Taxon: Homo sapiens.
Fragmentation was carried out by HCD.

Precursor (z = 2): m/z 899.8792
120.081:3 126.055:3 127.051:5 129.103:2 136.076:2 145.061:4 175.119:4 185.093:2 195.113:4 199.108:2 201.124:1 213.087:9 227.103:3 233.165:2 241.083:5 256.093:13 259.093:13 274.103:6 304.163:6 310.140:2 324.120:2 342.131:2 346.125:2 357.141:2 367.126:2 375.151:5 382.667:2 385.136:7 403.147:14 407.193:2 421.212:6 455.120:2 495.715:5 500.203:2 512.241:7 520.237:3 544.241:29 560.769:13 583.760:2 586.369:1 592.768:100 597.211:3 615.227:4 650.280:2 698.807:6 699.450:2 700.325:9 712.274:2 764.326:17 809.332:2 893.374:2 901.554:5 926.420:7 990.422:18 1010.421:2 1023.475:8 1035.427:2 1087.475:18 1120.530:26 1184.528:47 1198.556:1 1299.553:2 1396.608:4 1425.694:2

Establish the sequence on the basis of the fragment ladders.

The precursor at m/z 899.8792 with charge 2+ has a neutral mass of 1797.744 Da.

y-ion ladder, read starting at the C-terminus, from H2O plus a proton (19.018):
y1 175.119: +156.101 = R
y2 304.163: +129.044 = E
y4 520.237: +216.074 = a gap, perhaps D + T, or E + S
y6 764.326: +244.089 = a gap, perhaps D + E, or M(+15.99) + P
y7 893.374: +129.048 = E
y8 990.422: +97.048 = P
y9 1087.475: +97.053 = P
y10 1184.528: +97.053 = P
y11 1299.553: +115.025 = D
y12 1396.608: +97.055 = P
Final y -> MH+: 402.14 = an open gap

b series, N-terminal end first, starting from the mass of a proton (1.007):
b2 145.061: +144.054 = a gap, perhaps G + S
b3 274.103: +129.042 = E
b4 403.147: +129.044 = E
b5 500.203: +97.056 = P
b6 615.227: +115.024 = D
b7 712.274: +97.047 = P
b8 809.332: +97.058 = P
b10 1035.427: +226.095 = a gap, perhaps E + P

Partial sequence: <gap 144.054>EEPDPPPE<gap 244.089><gap 216.074>ER.

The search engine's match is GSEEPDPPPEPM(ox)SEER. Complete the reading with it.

144.054: GS, 144.053 by calculation
244.089: PM(ox), 244.088 by calculation
216.074: SE, 216.075 by calculation
Whole peptide: calculated 1797.736 Da, measured 1797.744.

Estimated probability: 99%
Fragment ions:
127.051 b2-H2O+
145.061 b2+
175.119 y1+
185.093 internal-PD-CO
195.113 internal-PP
199.108 internal-EP-CO
213.087 internal-PD
227.103 internal-EP
241.083 internal-EE-H2O
256.093 b3-H2O+
259.093 internal-EE
274.103 b3+
304.163 y2+
310.140 internal-PDP
324.120 internal-EPD-H2O
342.131 internal-EPD
346.125 internal-SEE
375.151 a4+
385.136 b4-H2O+
403.147 b4+
407.193 internal-PDPP
421.212 internal-PPPE
495.715 y8++
500.203 b5+
512.241 y9-CH4SO++
520.237 y4+
544.241 y9++
560.769 y10-CH4SO++
583.760 y10-H2O++
592.768 y10++
597.211 b6-H2O+
615.227 b6+
650.280 y11++
698.807 y12++
700.325 y6-CH4SO+
712.274 b7+
764.326 y6+
809.332 b8+
893.374 y7+
926.420 y8-CH4SO+
990.422 y8+
1023.475 y9-CH4SO+
1035.427 b10+
1087.475 y9+
1120.530 y10-CH4SO+
1184.528 y10+
1299.553 y11+
1396.608 y12+